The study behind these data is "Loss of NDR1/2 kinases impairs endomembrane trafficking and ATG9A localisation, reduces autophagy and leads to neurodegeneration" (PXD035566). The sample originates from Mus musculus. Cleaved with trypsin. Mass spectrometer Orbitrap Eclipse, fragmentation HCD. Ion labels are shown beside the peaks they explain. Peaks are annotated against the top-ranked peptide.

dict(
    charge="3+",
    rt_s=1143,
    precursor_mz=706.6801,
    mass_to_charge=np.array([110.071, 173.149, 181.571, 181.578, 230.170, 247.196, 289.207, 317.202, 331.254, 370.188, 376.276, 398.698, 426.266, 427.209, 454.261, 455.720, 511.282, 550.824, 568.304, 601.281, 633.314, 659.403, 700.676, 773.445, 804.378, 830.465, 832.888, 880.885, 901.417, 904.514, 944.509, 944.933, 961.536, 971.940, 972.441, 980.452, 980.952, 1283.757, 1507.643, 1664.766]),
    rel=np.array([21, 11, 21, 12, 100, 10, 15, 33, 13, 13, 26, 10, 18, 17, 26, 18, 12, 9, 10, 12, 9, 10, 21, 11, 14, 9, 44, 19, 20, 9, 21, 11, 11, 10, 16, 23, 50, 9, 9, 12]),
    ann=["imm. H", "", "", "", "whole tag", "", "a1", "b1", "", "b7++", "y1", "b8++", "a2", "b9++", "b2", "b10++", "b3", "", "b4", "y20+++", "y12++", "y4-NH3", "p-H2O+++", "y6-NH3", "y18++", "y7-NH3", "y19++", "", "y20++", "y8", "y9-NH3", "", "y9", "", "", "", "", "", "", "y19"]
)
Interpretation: (tmt)-SHGGGGGGGGSC(cam)GGGGGGSRK(tmt) (confident, 99%)
Molecular formula: C76[13C]8H138N30[15N]2O30S
Calculated mass: 2117.0186 Da
Error: -0.1 ppm
Explained intensity: 70%
Cleavages seen: 11 of 20
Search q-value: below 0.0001
Source protein: Putative ATP-dependent RNA helicase DHX57 (Dhx57, Q6P5D3)
Species: Mus musculus
Precursor neutral mass: 2117.018 Da